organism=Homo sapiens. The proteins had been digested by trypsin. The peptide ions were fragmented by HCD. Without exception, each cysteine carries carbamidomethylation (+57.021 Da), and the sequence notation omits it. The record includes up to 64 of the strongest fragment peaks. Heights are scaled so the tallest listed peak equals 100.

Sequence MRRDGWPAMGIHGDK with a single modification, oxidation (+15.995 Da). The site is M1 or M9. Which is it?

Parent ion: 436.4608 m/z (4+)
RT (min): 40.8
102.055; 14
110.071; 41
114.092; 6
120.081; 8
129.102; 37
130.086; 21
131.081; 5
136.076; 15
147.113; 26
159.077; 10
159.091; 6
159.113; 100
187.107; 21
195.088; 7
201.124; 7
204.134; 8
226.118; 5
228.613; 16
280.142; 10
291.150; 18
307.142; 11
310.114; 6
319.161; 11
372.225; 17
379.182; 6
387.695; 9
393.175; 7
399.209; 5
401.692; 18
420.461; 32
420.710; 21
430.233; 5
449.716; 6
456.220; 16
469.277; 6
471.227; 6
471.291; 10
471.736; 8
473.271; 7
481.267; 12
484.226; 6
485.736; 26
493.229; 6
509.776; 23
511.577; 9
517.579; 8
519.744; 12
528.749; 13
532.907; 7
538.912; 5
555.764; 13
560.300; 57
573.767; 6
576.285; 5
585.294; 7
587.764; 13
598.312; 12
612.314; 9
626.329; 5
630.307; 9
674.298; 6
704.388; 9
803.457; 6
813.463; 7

Ion evidence (b4²⁺ at 280.142, b6²⁺ at 401.692 and b8²⁺ at 485.736) fits M9, not M1. So it is M9: MRRDGWPAM[+15.9949]GIHGDK.

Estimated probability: 0.99
Peak identities: H immonium (110.071), y1-H2O (129.102), y1-NH3 (130.086), y1 (147.113), W immonium (159.091), y4²⁺ (228.613), b4²⁺ (280.142), int. HGD (310.114), y3 (319.161), b6-NH3²⁺ (393.175), b6²⁺ (401.692), precursor-CH4SO⁴⁺ (420.461), precursor-CH4SO⁴⁺ iso1 (420.710), y4 (456.220), y9²⁺ (471.227), b8²⁺ (485.736), b14³⁺ (532.907), b10²⁺ (587.764), y6 (626.329)